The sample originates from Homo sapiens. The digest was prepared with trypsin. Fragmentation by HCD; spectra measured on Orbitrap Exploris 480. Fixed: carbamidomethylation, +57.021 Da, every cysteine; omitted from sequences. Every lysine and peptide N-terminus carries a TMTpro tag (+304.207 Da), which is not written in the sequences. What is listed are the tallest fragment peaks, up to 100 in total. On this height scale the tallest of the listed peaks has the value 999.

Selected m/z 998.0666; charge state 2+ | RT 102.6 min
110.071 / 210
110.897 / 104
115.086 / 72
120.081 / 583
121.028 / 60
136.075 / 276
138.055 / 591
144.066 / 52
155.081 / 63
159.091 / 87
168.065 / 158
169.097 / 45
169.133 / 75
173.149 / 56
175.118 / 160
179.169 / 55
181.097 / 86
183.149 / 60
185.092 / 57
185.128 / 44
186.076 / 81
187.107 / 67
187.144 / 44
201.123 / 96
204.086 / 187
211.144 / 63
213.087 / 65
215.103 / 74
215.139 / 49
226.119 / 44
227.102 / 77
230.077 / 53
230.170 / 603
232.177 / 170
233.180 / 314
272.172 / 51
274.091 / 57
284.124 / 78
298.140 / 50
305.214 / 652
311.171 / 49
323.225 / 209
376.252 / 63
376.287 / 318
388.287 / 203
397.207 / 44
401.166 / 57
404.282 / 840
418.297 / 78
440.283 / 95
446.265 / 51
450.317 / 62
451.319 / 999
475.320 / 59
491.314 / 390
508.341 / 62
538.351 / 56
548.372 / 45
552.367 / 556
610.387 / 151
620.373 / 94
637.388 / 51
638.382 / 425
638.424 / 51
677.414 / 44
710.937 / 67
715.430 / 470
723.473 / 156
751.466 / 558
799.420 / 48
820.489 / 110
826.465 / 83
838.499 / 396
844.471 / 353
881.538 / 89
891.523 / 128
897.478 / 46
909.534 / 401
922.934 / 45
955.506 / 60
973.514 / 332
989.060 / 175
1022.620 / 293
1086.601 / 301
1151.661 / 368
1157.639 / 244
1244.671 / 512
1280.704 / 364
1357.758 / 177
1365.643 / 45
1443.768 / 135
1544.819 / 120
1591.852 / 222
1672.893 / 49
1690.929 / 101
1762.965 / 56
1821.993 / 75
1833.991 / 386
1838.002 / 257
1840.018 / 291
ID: VSFLSALEEYTK
Posterior probability: 99%
Molecular formula: C80[13C]14H149N15[15N]4O27
Monoisotopic mass: 1994.1221 Da
Error: -1.7 ppm
Share of listed intensity explained: 63%
Backbone bonds with an ion: 11 of 11
Protein match: Apolipoprotein A-I (APOA1, P02647)
Residues: 251-262
Taxon: Homo sapiens
Annotated peaks: immonium F 120.081; immonium Y 136.075; internal AL 185.128; internal LS 201.123; tag ion 305.214; a1 376.287; b1 404.282; y1 451.319; b2 491.314; y2 552.367; a3 610.387; b3-18 620.373; b3 638.382; y3 715.430; a4 723.473; b4 751.466; b5-18 820.489; y4-18 826.465; b5 838.499; y4 844.471; a6 881.538; b6-18 891.523; b6 909.534; y5-18 955.506; y5 973.514; p-18^2 989.060; b7 1022.620; y6 1086.601; b8 1151.661; y7 1157.639; y8 1244.671; b9 1280.704; y9 1357.758; b10 1443.768; b11 1544.819; y11 1591.852